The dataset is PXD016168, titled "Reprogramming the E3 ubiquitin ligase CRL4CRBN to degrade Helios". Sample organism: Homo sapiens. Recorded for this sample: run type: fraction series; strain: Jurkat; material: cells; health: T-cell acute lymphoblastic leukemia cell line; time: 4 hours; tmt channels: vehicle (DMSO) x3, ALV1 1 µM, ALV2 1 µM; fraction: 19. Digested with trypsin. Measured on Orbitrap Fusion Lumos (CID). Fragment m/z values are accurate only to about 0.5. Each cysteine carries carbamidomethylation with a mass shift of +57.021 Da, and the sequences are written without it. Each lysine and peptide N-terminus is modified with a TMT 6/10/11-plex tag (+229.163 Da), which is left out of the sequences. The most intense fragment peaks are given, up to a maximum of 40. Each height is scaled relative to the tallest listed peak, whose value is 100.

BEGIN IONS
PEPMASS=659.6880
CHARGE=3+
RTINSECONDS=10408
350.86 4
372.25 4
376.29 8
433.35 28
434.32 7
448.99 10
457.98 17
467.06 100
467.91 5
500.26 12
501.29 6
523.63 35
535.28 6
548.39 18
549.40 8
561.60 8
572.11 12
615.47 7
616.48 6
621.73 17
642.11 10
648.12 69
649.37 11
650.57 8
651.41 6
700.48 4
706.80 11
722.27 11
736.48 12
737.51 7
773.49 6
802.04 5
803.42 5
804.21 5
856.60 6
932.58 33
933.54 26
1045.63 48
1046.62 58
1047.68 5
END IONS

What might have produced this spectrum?
WSNWEIPVSTDGK (99%)

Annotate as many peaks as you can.
y7²⁺ 467.06, y8 1045.63, y8²⁺ or b6²⁺ 523.63, y7 932.58, y2 433.35, y3 548.39, b8²⁺ 621.73, y7-H2O²⁺ 457.98, y5 736.48, b7²⁺ 572.11, y1 376.29, y3 iso1 549.40, y5 iso1 737.51, y2 iso1 434.32, b4 803.42

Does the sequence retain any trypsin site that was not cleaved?
No site was missed.